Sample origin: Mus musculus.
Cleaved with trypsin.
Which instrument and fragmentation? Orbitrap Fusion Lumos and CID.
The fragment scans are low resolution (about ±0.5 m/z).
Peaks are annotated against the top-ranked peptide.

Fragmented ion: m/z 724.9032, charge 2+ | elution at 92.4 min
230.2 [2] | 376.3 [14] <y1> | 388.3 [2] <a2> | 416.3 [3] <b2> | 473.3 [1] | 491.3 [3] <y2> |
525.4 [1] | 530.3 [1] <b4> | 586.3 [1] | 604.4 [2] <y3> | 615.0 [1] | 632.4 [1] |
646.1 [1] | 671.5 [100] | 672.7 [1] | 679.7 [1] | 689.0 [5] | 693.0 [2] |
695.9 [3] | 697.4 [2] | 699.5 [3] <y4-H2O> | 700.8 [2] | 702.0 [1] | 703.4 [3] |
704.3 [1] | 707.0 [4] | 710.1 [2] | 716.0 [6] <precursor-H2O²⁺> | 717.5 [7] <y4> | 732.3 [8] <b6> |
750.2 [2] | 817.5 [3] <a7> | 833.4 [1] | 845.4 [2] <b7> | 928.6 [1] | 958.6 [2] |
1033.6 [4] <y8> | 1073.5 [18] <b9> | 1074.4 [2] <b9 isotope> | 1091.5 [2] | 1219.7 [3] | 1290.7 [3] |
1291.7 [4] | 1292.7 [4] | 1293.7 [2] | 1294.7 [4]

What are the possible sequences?
1. (+229.16)-GEGGSDLLDK(+229.16) 0.99

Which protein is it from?
Purkinje cell protein 2 (L7) (Pcp2, A8IK50), residues 8 to 17.

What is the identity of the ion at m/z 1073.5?
The peak at m/z 1073.5 is assigned to b9, which represents the first 9 residues (GEGGSDLLD), charge 1+.